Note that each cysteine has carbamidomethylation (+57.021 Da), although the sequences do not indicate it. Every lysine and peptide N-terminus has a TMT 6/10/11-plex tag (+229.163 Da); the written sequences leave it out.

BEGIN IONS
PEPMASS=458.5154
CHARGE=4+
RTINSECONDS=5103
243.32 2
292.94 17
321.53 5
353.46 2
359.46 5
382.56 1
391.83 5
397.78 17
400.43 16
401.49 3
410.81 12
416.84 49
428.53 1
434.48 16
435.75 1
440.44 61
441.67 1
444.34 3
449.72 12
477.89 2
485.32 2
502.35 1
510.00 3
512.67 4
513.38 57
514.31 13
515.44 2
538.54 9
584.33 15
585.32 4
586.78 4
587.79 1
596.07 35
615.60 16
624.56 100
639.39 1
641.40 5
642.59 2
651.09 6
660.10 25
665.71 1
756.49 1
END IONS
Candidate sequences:
1) LGIAGN[+0.9840]GLHEHTILR (prob. 95%)
Mods: deamidation on N6; Formula: C78[13C]4H136N23[15N]O23; Monoisotopic mass: 1830.0315 Da; Mass error: +0.6 ppm; Matched intensity: 85%; Cleavages seen: 6 of 14; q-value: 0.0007; Protein match: Glutamine synthetase (PAPYR_6825, A0ABQ8UJ02); Organism: Paratrimastix pyriformis
Explained peaks:
y11 2+: 624.56
y12 3+: 440.44
b3: 513.38
y11 3+: 416.84
y10 2+: 596.07
y12 2+: 660.10
y10 3+: 397.78
b4 2+: 292.94
b2: 400.43
y11-H2O 2+: 615.60
b4: 584.33
b3 13C: 514.31
y9 2+: 538.54
y9 3+: 359.46
b5: 641.40
y10-H2O 2+: 586.78
b4 13C: 585.32
y8 2+: 510.00
b2 13C: 401.49
b5 13C: 642.59

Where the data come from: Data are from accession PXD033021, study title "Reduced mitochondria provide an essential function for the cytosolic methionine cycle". Sample: Paratrimastix pyriformis. Experimental condition: material: cells; tmt channels: differential centrifugation subcellular fractions (LOPIT). Digested with trypsin. MS2 spectra: CID, acquired on Orbitrap Fusion. Low-resolution MS/MS; allow 0.5 m/z on fragment masses.